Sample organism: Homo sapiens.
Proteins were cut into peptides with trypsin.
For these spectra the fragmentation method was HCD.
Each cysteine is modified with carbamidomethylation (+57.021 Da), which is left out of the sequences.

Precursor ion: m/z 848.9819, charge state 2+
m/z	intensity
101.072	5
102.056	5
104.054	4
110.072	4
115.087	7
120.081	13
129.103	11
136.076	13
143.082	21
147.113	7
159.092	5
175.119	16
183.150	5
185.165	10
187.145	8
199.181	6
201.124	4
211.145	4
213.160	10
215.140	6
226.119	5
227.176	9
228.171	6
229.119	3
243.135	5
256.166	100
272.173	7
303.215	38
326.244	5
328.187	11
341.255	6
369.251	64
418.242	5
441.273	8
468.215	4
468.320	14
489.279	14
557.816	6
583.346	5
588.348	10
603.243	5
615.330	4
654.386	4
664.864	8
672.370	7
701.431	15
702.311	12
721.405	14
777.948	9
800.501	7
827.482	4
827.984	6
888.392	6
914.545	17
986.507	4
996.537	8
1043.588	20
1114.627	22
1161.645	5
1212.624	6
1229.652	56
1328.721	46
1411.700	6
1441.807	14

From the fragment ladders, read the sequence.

From precursor m/z 848.9819 and charge 2+, the neutral mass comes to 1695.949 Da.

The y series goes from the C-terminus, and its starting value is water plus a proton (19.018):
y1 175.119: +156.101 = R
y2 303.215: +128.096 = K
y3 418.242: +115.027 = D
y4 489.279: +71.037 = A
y5 588.348: +99.069 = V
y6 701.431: +113.083 = L/I
y7 800.501: +99.070 = V
y8 914.545: +114.044 = N
y9 1043.588: +129.043 = E
y10 1114.627: +71.039 = A
y11 1229.652: +115.025 = D
y12 1328.721: +99.069 = V
y13 1441.807: +113.086 = L/I
Delta mass, final y ion to intact peptide (MH+): 255.15 = residues left unassigned

We read the b series from the N-terminus, starting from a proton (1.007):
b(n) 143.082: +142.075 = a mass that would fit A + A
b(n) 256.166: +113.084 = L/I
b(n) 369.251: +113.085 = L/I
b(n) 468.320: +99.069 = V
b(n) 583.346: +115.026 = D
b(n) 654.386: +71.040 = A
b(n) 996.537: +342.151 = residues left unassigned

The steps fix [gap 142.075]LLVDAENVLVADKR, where a mass stands for residues that they leave open. L = Leu or Ile.

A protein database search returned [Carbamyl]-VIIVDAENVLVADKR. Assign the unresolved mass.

142.075 Da is [Carbamyl]-V, whose residues add up to 142.074.
Calculated mass 1695.952 Da; observed 1695.949 Da.

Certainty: 0.99
Matched peaks: 102.056 [Imm-E] | 115.087 [a1] | 143.082 [b1] | 175.119 [y1] | 185.165 [internal-IV-CO] | 199.181 [internal-II-CO] | 213.160 [internal-IV] | 227.176 [internal-II] | 228.171 [a2] | 256.166 [b2] | 303.215 [y2] | 326.244 [internal-IIV] | 328.187 [internal-IVD] | 341.255 [a3] | 369.251 [b3] | 418.242 [y3] | 441.273 [internal-IIVD] | 468.320 [b4] | 489.279 [y4] | 557.816 [y10 2+] | 583.346 [b5] | 588.348 [y5] | 615.330 [y11 2+] | 654.386 [b6] | 664.864 [y12 2+] | 701.431 [y6] | 721.405 [y13 2+] | 777.948 [y14 2+] | 800.501 [y7] | 914.545 [y8] | 996.537 [b9] | 1043.588 [y9] | 1114.627 [y10] | 1212.624 [y11-NH3] | 1229.652 [y11] | 1328.721 [y12] | 1441.807 [y13]